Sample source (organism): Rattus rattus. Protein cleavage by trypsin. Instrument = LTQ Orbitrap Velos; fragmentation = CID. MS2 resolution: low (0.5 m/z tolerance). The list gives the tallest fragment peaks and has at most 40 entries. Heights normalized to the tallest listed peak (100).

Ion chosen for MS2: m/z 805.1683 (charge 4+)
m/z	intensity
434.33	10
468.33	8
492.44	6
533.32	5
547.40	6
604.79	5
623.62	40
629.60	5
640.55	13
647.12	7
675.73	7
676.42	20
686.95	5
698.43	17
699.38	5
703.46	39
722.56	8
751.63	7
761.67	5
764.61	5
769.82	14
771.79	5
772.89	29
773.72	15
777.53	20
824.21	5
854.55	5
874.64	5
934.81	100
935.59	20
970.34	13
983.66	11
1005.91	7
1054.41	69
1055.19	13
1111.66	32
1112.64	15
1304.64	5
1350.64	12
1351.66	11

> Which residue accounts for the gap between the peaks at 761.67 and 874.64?
The peaks are 112.97 apart, matching leucine or isoleucine (L/I) with residue mass 113.08.

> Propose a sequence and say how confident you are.
[iTRAQ8plex]-YTEVGEQPAAPQAQADGNPDIPK[iTRAQ8plex]GR - 99%

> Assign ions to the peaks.
| m/z | ion |
|---|---|
| 468.33 | b1 |
| 623.62 | y15^3 |
| 629.60 | y9^2 |
| 640.55 | b9^2 |
| 647.12 | y16^3 |
| 686.95 | y10^2 |
| 698.43 | b3 |
| 699.38 | b3+i |
| 703.46 | y18^3 |
| 722.56 | y11^2 |
| 761.67 | y4 |
| 777.53 | y12-H2O^2 |
| 824.21 | b13^2 |
| 854.55 | b5 |
| 874.64 | y5 |
| 934.81 | y15^2 |
| 970.34 | y16^2 |
| 983.66 | b6 |
| 1054.41 | y18^2 |
| 1111.66 | b7 |
| 1112.64 | b7+i |
| 1350.64 | b10 |
| 1351.66 | b10+i |

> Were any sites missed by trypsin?
The missed-cleavage count is 1, with no cut after K23.

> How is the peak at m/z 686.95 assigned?
m/z 686.95 is y10^2: the last 10 residues (DGNPDIPKGR), charge 2+.

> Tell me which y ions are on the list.
y4, y5, y9, y10, y11, y15, y16 and y18.

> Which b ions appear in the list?
b1, b3, b5, b6, b7, b9, b10 and b13.